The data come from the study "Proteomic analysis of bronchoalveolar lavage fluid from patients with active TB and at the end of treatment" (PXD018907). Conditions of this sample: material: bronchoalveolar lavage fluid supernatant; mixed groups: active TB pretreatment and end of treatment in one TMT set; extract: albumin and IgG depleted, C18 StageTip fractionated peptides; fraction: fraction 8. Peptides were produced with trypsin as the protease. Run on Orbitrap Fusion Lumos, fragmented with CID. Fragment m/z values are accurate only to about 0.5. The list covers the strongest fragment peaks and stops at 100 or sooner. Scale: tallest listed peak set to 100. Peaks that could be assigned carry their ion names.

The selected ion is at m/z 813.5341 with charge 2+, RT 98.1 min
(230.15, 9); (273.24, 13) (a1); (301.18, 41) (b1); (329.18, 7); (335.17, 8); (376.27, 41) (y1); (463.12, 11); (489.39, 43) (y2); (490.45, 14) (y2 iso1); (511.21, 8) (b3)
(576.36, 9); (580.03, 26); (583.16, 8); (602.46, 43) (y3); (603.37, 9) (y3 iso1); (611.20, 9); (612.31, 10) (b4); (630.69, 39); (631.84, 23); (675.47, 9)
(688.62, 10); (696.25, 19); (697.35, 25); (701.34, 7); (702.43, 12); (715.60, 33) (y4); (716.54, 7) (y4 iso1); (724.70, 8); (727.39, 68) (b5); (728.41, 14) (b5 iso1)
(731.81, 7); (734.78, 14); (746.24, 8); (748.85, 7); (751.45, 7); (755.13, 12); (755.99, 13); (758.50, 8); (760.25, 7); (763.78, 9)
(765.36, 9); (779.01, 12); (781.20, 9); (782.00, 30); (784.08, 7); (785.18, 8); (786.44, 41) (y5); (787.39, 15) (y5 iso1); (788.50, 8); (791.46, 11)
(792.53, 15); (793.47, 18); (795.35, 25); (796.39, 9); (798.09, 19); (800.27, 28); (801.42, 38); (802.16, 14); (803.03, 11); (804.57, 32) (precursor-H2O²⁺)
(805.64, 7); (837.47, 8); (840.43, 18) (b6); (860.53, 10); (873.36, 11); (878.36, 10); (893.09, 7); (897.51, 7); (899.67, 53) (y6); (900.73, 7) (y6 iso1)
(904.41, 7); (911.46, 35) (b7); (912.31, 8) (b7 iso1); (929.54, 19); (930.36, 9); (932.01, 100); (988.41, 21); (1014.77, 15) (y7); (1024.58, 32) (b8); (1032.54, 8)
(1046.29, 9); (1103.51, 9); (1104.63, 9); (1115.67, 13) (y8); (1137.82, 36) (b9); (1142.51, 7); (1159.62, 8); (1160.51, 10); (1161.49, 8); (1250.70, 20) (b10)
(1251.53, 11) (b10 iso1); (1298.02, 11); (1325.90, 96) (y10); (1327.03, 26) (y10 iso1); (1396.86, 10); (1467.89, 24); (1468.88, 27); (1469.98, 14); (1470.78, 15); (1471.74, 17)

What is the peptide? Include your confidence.
1. (tmt)-APITDIAIIIK(tmt): 99%

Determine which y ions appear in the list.
y1, y2, y3, y4, y5, y6, y7, y8 and y10.